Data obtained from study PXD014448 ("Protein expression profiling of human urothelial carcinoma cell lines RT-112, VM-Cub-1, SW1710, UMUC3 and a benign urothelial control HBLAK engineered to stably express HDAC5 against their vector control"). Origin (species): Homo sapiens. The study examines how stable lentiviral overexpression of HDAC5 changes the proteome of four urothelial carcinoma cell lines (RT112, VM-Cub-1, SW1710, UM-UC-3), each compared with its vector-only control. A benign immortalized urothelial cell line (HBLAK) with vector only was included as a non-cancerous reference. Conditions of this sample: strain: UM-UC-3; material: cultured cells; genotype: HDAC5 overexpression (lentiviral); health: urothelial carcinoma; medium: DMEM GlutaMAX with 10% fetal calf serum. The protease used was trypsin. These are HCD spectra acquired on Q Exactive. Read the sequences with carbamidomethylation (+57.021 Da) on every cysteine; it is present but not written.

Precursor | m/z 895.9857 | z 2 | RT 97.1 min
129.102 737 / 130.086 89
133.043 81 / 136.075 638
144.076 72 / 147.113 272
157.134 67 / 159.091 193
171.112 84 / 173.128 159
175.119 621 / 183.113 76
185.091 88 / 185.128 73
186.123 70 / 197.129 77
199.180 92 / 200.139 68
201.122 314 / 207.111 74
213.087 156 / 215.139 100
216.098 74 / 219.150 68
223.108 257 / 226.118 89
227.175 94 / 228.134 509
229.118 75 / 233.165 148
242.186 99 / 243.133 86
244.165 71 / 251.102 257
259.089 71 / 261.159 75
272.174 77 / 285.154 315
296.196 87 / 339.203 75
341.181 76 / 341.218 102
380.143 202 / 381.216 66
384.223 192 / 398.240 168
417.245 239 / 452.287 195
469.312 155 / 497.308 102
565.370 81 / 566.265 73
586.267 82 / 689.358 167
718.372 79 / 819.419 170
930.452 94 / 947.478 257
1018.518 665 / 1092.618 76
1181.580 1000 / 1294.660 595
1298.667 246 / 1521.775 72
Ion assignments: 1181.580 y10, 129.102 a2, 1018.518 y9, 136.075 Y immonium, 175.119 y1, 1294.660 y11, 228.134 internal LN, 285.154 internal GLN, 201.122 internal TV, 947.478 y8, 417.245 y3, 384.223 b4, 819.419 y7, 398.240 internal GLNL, 173.128 internal TV-CO, 469.312 a5, 497.308 b5, 341.218 internal LNL, 215.139 internal IE-CO, 242.186 a3, 227.175 internal LL, 930.452 y8-NH3, 199.180 internal LL-CO, 243.133 internal IE, 171.112 internal GL, 718.372 y6, 183.113 internal TV-H2O, 229.118 internal DI, 1521.775 y13, 200.139 internal LN-CO
Candidates, best first:
1) VGLNLLYAQTVSDIER [firm, 99%]
Monoisotopic mass: 1789.9574 Da | Cleavages seen: 10 of 15 | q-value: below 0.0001 | Protein: Sorting nexin-17 (SNX17, Q15036) | Position in protein: 219-234 | Protein's organism: Homo sapiens | Residues whose order the peaks leave open: V1-L3, V11-D13, I14-E15